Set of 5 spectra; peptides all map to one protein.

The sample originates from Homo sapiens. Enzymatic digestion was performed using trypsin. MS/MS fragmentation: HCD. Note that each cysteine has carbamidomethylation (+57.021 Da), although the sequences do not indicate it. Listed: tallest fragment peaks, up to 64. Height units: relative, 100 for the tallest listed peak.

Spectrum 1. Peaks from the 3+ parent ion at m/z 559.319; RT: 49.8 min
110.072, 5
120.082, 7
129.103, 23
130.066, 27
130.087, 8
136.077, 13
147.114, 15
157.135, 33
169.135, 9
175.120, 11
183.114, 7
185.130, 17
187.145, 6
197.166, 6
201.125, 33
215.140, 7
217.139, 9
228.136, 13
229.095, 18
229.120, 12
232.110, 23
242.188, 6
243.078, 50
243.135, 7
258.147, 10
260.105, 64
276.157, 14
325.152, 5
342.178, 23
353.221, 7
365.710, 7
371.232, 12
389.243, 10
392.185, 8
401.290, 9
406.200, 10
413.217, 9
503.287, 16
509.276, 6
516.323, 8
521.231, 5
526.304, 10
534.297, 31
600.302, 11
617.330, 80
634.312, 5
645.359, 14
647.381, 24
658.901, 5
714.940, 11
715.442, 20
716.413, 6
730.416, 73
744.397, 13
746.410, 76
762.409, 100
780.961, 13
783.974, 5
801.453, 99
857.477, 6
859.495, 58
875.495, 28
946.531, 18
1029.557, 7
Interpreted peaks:
762.409	b6
801.453	y7
617.330	y5
730.416	y6
201.125	int LN[Deamidated]-CO
157.135	int LA-CO
534.297	b4
875.495	b7
647.381	b5
129.103	y1-H2O
342.178	int LNN
229.095	int NN
946.531	b8
185.130	int LA
503.287	y4
147.114	y1
276.157	y2
136.077	Y immonium
744.397	b6-H2O
228.136	int LN
229.120	int LN[Deamidated]
371.232	b3
600.302	y5-NH3
258.147	y2-H2O
406.200	int LEY
389.243	y3
413.217	int ALNN
392.185	int YLN[Deamidated]
130.087	y1-NH3
353.221	b3-H2O
365.710	y6++
1029.557	y9
215.140	int LE-CO
243.135	int LE
242.188	b2
857.477	b7-H2O
521.231	int EYLN[Deamidated]
Likeliest peptide: KLEYLN[Deamidated]LALNNIEK (prob. 0.99)

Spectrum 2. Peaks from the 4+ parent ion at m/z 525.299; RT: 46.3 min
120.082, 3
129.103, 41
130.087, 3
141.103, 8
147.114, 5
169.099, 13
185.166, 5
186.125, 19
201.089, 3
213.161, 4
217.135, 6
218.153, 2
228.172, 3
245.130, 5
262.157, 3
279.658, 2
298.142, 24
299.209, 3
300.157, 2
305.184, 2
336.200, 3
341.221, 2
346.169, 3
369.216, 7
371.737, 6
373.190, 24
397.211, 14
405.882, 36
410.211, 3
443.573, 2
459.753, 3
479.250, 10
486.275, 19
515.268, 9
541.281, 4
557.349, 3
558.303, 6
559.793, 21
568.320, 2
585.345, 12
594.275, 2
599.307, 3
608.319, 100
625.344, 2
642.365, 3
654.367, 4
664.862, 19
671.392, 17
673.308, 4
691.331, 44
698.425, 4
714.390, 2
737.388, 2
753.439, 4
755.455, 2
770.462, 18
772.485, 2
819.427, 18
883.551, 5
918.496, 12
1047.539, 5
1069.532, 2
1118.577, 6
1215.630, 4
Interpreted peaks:
608.319	y12++
691.331	y7
129.103	y1-H2O
405.882	y12+++
373.190	int PFQ
298.142	int PAE
559.793	y11++
664.862	y13++
186.125	b2
486.275	int PFQL
770.462	b7
819.427	y8
671.392	b6
397.211	int PAEV
169.099	b2-NH3
585.345	int PFQLV
918.496	y9
479.250	y5
515.268	y10-H2O++
217.135	int PF-CO
558.303	b5
1118.577	y11
147.114	y1
185.166	int LV-CO
883.551	b8
1047.539	y10
245.130	int PF
213.161	int LV
1215.630	y12
698.425	int PFQLVL
654.367	b6-NH3
541.281	b5-NH3
753.439	b7-NH3
130.087	y1-NH3
228.172	int VK
201.089	int AE
346.169	y7++
336.200	b6++
459.753	y9++
120.082	F immonium
594.275	y6
279.658	b5++
443.573	y13+++
714.390	y14++
341.221	int QLV
218.153	y2
305.184	y3
300.157	int AEV
Likeliest peptide: GKPFQLVLPAEVKPDSSSAK (prob. 0.99)

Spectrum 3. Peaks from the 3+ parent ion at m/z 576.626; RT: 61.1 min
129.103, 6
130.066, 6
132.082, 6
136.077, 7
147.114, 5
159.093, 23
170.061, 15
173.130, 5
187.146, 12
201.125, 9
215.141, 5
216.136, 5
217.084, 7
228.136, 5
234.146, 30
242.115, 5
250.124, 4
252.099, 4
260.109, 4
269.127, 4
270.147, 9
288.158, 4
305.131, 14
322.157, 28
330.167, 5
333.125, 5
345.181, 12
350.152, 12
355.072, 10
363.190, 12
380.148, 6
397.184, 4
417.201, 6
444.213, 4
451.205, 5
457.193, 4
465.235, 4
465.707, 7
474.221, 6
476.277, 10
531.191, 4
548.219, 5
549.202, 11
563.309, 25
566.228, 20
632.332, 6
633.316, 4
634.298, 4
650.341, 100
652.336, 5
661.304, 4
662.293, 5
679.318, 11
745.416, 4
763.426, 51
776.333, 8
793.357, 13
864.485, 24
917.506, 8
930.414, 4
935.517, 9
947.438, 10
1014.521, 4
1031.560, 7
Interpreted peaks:
650.341	y6
763.426	y7
234.146	y2
322.157	a2
563.309	y5
864.485	y8
159.093	W immonium
566.228	b4
793.357	b6
350.152	b2
187.146	int TL-CO
345.181	y3-H2O
363.190	y3
679.318	b5
476.277	y4
947.438	b8-H2O
201.125	int LS
935.517	y9
270.147	int LSS-H2O
776.333	b6-NH3
917.506	y9-H2O
136.077	Y immonium
217.084	int TD
129.103	y1-H2O
417.201	int SSLE
380.148	int YTD
632.332	y6-H2O
147.114	y1
330.167	int TDI
173.130	int LS-CO
451.205	b3
215.141	int TL
228.136	int IN
548.219	b4-H2O
216.136	y2-H2O
661.304	b5-H2O
633.316	y6-NH3
745.416	y7-H2O
288.158	int LSS
444.213	int TDIN
Likeliest peptide: WYTDINATLSSLESK (prob. 0.99)

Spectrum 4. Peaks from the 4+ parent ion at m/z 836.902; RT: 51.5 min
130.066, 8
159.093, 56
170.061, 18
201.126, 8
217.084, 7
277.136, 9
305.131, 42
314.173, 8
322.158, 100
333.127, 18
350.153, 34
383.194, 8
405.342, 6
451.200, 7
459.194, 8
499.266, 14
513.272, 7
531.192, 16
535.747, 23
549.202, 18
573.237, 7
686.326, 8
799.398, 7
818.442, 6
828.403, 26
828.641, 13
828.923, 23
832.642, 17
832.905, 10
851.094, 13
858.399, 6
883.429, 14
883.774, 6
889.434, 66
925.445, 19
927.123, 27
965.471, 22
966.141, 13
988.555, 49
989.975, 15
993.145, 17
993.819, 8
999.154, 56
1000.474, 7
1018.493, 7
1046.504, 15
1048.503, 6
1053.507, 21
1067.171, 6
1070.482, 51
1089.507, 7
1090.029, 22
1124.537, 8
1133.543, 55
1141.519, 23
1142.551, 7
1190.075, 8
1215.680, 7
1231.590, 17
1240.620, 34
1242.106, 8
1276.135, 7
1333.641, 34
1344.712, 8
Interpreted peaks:
322.158	a2
889.434	y24+++
159.093	W immonium
999.154	y27+++
1133.543	y20++
1070.482	y9
1240.620	y22++
1333.641	y24++
350.153	b2
927.123	y25+++
535.747	y9++
1141.519	y10
965.471	y26+++
1090.029	y19++
1053.507	y28+++
925.445	y16++
832.642	precursor-NH3++++
1231.590	y22-H2O++
989.975	y17++
1046.504	y18++
499.266	y4
851.094	y23+++
201.126	int LS
1190.075	y21++
1124.537	y20-H2O++
1276.135	y23++
451.200	b3
217.084	int TD
858.399	y7
Likeliest peptide: WYTDIN[Deamidated]ATLSSLESKDHLQAPDTEEHNTK (prob. 0.98)

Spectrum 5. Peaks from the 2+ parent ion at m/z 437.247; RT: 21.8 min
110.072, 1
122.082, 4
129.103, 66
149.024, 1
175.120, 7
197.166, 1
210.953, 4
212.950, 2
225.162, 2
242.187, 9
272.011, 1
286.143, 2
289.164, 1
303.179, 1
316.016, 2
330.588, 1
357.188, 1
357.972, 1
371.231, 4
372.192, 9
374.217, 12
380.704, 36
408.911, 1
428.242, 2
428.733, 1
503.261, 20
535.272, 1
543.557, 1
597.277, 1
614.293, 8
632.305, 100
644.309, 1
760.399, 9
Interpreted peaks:
632.305	y5
380.704	y6++
503.261	y4
374.217	y3
372.192	y6-NH3++
242.187	b2
760.399	y6
614.293	y5-H2O
175.120	y1
371.231	b3
428.242	precursor-H2O++
225.162	b2-NH3
428.733	precursor-NH3++
357.188	y3-NH3
303.179	y2
Likeliest peptide: LKEEAQR (prob. 0.99)

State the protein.
Dynein axonemal assembly factor 11 (DNAAF11, Q86X45).

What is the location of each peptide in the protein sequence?
KLEYLNLALNNIEK (67-80), LKEEAQR (183-189), WYTDINATLSSLESK (210-224), WYTDINATLSSLESKDHLQAPDTEEHNTK (210-238), GKPFQLVLPAEVKPDSSSAK (347-366).

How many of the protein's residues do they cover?
70 of its 466 residues (15%).